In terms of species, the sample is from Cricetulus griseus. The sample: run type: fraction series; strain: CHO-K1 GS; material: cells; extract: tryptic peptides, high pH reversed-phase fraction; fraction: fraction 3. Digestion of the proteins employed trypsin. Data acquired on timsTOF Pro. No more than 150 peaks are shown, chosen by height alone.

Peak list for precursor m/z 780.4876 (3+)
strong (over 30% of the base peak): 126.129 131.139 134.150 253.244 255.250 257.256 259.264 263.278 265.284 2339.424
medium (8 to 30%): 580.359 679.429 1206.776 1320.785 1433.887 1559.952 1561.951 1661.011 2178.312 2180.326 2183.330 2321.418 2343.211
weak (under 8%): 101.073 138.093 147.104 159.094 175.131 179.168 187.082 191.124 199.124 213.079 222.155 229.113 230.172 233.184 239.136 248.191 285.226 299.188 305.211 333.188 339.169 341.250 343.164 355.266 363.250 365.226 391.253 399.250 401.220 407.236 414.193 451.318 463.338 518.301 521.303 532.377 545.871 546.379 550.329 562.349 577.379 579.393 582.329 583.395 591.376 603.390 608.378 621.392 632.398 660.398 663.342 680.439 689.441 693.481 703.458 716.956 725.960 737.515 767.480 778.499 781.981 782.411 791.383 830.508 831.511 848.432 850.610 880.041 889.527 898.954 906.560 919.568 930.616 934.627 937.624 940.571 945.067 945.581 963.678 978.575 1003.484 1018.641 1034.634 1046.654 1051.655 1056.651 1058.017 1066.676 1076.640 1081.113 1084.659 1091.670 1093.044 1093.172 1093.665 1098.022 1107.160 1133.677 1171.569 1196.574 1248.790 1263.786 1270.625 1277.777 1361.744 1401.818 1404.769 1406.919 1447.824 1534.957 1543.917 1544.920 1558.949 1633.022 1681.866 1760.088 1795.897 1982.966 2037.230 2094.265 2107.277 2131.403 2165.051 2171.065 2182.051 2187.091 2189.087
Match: [TMTpro]-K[TMTpro]ILQDGGLQVVEK[TMTpro], probable, 90%
Elemental formula: C87[13C]21H186N20[15N]6O29
Matched intensity: 29%
Source protein: D-3-phosphoglycerate dehydrogenase (Phgdh, G3HP75)
Location: 21-33
Organism: Cricetulus griseus
Measured neutral mass: 2338.441 Da
Peak identities: 451.318 y1, 580.359 y2, 679.429 y3, 778.499 y4, 906.560 y5, 1076.640 y7, 1133.677 y8, 737.515 b1, 850.610 b2, 963.678 b3, 546.379 b4^2, 1206.776 b5, 1263.786 b6, 632.398 b6^2, 1320.785 b7, 1433.887 b8, 1561.951 b9, 1661.011 b10, 1760.088 b11, 945.067 b12^2, 562.349 y2-18, 889.527 y5-17, 1543.917 b9-18, 1544.920 b9-17, 1633.022 a10, 305.211 tag ion, 126.129 reporter ion, 131.139 reporter ion, 134.150 reporter ion